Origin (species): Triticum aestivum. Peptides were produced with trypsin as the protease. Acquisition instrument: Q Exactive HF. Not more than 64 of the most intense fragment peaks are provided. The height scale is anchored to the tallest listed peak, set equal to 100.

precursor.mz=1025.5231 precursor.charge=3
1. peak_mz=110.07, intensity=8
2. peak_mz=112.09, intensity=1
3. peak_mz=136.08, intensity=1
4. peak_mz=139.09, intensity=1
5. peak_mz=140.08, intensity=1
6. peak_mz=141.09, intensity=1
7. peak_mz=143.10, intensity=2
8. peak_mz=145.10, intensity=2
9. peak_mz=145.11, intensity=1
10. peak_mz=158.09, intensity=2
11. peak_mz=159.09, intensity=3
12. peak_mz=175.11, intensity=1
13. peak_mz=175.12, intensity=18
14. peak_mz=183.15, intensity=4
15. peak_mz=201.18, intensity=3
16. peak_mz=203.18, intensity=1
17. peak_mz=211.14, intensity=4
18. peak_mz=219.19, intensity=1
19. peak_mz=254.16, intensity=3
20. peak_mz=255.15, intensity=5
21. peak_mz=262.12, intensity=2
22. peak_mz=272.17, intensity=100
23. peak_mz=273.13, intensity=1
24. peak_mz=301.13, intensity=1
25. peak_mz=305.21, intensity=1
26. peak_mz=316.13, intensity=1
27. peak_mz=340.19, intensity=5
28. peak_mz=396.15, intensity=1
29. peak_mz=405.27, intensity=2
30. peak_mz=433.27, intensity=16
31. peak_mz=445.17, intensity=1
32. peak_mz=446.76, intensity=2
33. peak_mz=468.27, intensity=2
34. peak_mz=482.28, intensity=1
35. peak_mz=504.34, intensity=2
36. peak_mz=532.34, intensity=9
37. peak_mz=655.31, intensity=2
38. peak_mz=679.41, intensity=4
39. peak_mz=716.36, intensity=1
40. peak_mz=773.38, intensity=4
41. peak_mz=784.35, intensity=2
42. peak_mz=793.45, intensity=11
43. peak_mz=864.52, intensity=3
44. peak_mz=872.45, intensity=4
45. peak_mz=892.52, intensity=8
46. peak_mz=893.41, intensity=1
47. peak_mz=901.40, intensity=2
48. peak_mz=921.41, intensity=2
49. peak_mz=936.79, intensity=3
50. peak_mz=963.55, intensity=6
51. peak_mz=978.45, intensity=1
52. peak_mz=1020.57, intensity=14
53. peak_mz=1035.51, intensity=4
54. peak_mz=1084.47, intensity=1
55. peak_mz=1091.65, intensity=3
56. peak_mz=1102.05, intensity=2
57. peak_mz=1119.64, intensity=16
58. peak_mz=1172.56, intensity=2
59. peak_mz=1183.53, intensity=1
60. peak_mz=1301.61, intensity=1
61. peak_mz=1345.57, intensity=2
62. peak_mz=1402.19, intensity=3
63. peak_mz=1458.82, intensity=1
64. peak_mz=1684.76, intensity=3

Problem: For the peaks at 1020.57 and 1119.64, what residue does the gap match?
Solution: That is a gap of 99.07, so it matches valine (V) (residue mass 99.07).

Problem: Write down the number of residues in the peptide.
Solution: The peptide has 24 residues.

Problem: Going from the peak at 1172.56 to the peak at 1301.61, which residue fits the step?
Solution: A difference of 129.05 is observed; it matches glutamate (E), residue mass 129.04.

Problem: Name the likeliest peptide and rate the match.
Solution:
  (+304.21)-QVFNVAGVPIEWEEHYVGTEVDPR [99%]

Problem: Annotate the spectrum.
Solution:
| m/z | ion |
|---|---|
| 110.07 | H immonium |
| 112.09 | R-NH3 immonium |
| 136.08 | Y immonium |
| 158.09 | y1-NH3 |
| 159.09 | W immonium |
| 175.12 | y1 |
| 183.15 | internal PI-CO |
| 211.14 | internal PI |
| 254.16 | y2-H2O |
| 255.15 | y2-NH3 |
| 262.12 | internal FN |
| 272.17 | y2 |
| 273.13 | internal HY-CO |
| 301.13 | internal HY |
| 305.21 | tag ion |
| 316.13 | internal EW |
| 340.19 | internal PIE |
| 396.15 | internal EEH |
| 405.27 | a1 |
| 433.27 | b1 |
| 445.17 | internal EWE |
| 504.34 | a2 |
| 532.34 | b2 |
| 655.31 | internal PIEWE |
| 679.41 | b3 |
| 716.36 | y6 |
| 773.38 | y7 |
| 784.35 | internal PIEWEE |
| 793.45 | b4 |
| 864.52 | a5 |
| 872.45 | y8 |
| 892.52 | b5 |
| 921.41 | y15-NH3^2 |
| 963.55 | b6 |
| 978.45 | y16^2 |
| 1020.57 | b7 |
| 1035.51 | y9 |
| 1091.65 | a8 |
| 1102.05 | b16^2 |
| 1119.64 | b8 |
| 1172.56 | y10 |
| 1301.61 | y11 |
| 1402.19 | b22^2 |
| 1458.82 | b11 |

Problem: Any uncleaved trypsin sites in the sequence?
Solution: No.

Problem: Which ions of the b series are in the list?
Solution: b1, b2, b3, b4, b5, b6, b7, b8, b11, b16 and b22.